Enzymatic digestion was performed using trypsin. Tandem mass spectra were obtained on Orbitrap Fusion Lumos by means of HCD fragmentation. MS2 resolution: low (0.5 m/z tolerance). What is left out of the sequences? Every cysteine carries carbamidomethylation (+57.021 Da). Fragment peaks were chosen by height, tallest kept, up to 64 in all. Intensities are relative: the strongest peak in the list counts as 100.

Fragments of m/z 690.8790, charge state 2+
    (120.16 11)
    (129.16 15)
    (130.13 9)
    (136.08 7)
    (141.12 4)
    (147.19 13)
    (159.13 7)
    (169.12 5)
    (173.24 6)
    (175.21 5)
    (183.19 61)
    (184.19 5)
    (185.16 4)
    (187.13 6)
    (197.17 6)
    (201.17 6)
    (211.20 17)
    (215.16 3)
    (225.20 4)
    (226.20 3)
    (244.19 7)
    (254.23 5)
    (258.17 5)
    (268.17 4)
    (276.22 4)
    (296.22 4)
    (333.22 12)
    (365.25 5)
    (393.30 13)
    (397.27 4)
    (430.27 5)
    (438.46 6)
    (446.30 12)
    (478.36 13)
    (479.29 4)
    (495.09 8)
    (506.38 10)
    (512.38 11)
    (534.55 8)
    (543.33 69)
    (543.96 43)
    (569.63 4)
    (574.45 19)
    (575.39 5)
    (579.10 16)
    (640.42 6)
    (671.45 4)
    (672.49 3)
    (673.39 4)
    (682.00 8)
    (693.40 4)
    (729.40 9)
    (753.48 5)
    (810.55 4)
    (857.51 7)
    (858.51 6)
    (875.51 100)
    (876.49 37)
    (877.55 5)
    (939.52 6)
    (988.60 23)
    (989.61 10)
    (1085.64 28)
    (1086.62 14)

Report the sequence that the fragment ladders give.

The precursor's neutral mass is 1379.743 Da, given m/z 690.8790 and charge 2+.

y ladder, starting at 19.018 for water plus a proton, read from the C-terminus:
y1 147.19: +128.17 = K/Q
y2 276.22: +129.03 = E
y3 333.22: +57.00 = G
y4 446.30: +113.08 = L/I
y5 574.45: +128.15 = K/Q
y7 875.51: +301.06 = a gap that may be D + W (this step gives no order)
y8 988.60: +113.09 = L/I
y9 1085.64: +97.04 = P
MH+ minus the last y ion: 295.11 = a gap, not read here

b series, read from the N-terminus, beginning at a proton (1.007):
b2 225.20: +224.19 = a gap that may be H + S (this step gives no order)
b3 296.22: +71.02 = A
b4 393.30: +97.08 = P
b5 506.38: +113.08 = L/I

These steps get as far as {224.19}APL{301.06}(K/Q)LGE(K/Q), leaving the gaps open. I and L are not distinguished.

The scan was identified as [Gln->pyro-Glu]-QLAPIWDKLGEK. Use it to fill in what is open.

- [Gln->pyro-Glu]-QL: calculated 224.116, observed 224.19
- WD: calculated 301.106, observed 301.06
Peptide mass: 1379.745 Da (calculated).

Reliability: 0.99
Fragment assignments: y7 875.51, y9++ 543.33, y7 isotope 876.49, y9 1085.64, y8 988.60, y5 574.45, y10++ 579.10, y1-H2O 129.16, y9 isotope 1086.62, b4 393.30, y1 147.19, a5 478.36, y3 333.22, y4 446.30, y8 isotope 989.61, b5 506.38, y8++ 495.09, precursor-H2O++ 682.00, y7-H2O 857.51, immonium W 159.13, a2 197.17, y7++ 438.46, y5 isotope 575.39, a4 365.25, y2-H2O 258.17, y6-H2O 671.45, a3 268.17, y2 276.22, b3 296.22, b2 225.20